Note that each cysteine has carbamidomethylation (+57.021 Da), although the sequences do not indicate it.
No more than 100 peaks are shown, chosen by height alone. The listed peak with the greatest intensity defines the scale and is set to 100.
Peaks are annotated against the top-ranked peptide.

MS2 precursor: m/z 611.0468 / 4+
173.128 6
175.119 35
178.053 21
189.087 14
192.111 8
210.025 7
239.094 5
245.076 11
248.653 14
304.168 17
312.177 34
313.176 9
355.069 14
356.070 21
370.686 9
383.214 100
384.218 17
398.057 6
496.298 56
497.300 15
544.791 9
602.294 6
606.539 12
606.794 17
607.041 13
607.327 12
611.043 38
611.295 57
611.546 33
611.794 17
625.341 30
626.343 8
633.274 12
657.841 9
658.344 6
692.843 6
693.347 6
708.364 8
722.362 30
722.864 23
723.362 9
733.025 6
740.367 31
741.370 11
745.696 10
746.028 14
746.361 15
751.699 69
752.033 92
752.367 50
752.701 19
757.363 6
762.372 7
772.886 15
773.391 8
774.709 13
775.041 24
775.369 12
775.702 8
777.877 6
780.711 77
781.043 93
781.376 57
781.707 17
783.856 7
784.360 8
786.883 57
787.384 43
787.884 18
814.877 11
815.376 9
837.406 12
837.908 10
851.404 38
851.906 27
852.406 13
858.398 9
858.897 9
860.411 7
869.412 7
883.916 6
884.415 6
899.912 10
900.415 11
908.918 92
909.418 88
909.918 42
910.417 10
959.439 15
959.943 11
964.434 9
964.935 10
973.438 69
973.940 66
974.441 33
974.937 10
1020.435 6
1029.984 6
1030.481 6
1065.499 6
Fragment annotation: 383.214 y3 | 781.043 y21^3 isotope | 752.033 y20^3 isotope | 908.918 b17^2 | 909.418 b17^2 isotope | 780.711 y21^3 | 973.438 b18^2 | 751.699 y20^3 | 973.940 b18^2 isotope | 781.376 y21^3 2nd isotope | 786.883 b15^2 | 611.295 prec^4 isotope | 496.298 y4 | 752.367 y20^3 2nd isotope | 787.384 b15^2 isotope | 909.918 b17^2 2nd isotope | 851.404 b16^2 | 611.043 prec^4 | 175.119 y1 | 312.177 y2 | 974.441 b18^2 2nd isotope | 611.546 prec^4 2nd isotope | 740.367 y6 | 625.341 y5 | 722.362 b14^2 | 851.906 b16^2 isotope | 722.864 b14^2 isotope | 752.701 y20^3 3rd isotope | 787.884 b15^2 2nd isotope | 781.707 y21^3 3rd isotope | 606.794 prec-17^4 | 304.168 y5-18^2 | 384.218 y3 isotope | 611.794 prec^4 3rd isotope | 497.300 y4 isotope | 189.087 b2 | 248.653 y4^2 | 607.041 prec-17^4 isotope | 852.406 b16^2 2nd isotope | 607.327 y5-18 | 606.539 prec-18^4 | 900.415 b17-18^2 isotope | 741.370 y6 isotope | 245.076 internal ED | 910.417 b17^2 3rd isotope | 964.935 b18-18^2 isotope | 974.937 b18^2 3rd isotope | 899.912 b17-18^2 | 964.434 b18-18^2 | 370.686 y6^2 | 723.362 b14^2 2nd isotope | 657.841 b13^2 | 313.176 y5^2 | 544.791 b11^2 | 626.343 y5 isotope | 784.360 y13^2 isotope | 192.111 y3^2 | 869.412 y7 | 762.372 b8 | 783.856 y13^2 | 1029.984 b19^2 | 883.916 y15^2 | 658.344 b13^2 isotope | 777.877 b15-18^2 | 884.415 y15^2 isotope | 1030.481 b19^2 isotope | 1065.499 b20^2
Candidate: TSGTRATSLGRPEEEEDELAHR
Probability correct: 99%
Mods: none | Formula: C98H161N33O40 | Calculated monoisotopic mass: 2440.1579 Da | Mass error: +0.1 ppm | Explained intensity: 85% | Backbone bonds with an ion: 15 of 21 | Protein match: Oxygen-dependent coproporphyrinogen-III oxidase, mitochondrial (CPOX, P36551) | Species: Homo sapiens | Order taken from the database: G3-T7, G10-R11, P12-E13

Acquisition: The study's record names Homo sapiens and Mus musculus. Proteins were subjected to digestion with trypsin. Measurements were performed with Q Exactive as the instrument.